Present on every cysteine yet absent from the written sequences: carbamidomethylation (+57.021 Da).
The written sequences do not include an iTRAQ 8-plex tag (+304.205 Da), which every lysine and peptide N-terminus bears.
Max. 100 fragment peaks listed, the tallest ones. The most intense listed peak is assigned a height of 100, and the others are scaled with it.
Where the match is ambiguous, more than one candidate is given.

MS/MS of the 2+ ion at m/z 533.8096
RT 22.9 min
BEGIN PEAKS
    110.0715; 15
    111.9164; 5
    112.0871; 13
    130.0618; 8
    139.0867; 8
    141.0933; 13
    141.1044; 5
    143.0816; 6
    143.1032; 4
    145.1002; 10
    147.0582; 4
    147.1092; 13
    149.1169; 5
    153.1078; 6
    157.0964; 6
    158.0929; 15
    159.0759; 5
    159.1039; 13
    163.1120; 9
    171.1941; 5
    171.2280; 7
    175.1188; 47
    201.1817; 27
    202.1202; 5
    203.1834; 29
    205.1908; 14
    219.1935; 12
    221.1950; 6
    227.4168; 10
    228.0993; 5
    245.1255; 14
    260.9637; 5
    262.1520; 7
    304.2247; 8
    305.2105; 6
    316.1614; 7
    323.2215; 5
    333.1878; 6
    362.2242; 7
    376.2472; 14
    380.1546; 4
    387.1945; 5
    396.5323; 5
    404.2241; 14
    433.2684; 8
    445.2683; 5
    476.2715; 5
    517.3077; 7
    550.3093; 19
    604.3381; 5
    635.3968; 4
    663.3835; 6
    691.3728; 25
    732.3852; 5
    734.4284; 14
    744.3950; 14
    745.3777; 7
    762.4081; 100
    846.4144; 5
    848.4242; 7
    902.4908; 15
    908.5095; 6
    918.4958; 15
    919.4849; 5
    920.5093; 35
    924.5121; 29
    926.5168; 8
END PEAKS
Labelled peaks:
mz,ion
175.12,y1
262.15,y2
333.19,y3
404.22,y4
517.31,y5
604.34,y6
691.37,y7
376.25,b1
550.31,b3
734.43,b5
158.09,y1-NH3
245.13,y2-NH3
316.16,y3-NH3
387.19,y4-NH3
445.27,b2-H2O
112.09,imm(R-NH3)
305.21,cleaved tag
Best hit: ASSIAASR 0.99
Mods: only the fixed ones; Molecular formula: C37[13C]7H79N14[15N]O15; Precursor error: -3.6 ppm; Bonds covered: 7 of 7; Neutral mass: 1065.605 Da; Residues the ladder does not order: none

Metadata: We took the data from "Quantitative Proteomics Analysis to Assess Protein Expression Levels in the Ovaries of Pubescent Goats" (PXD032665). Organism of origin: Capra hircus. Sample details: strain: Anhui white goat; material: ovary; itraq mix: prepubertal and pubertal ovaries. The protease here was trypsin. Analysis was carried out on Q Exactive HF.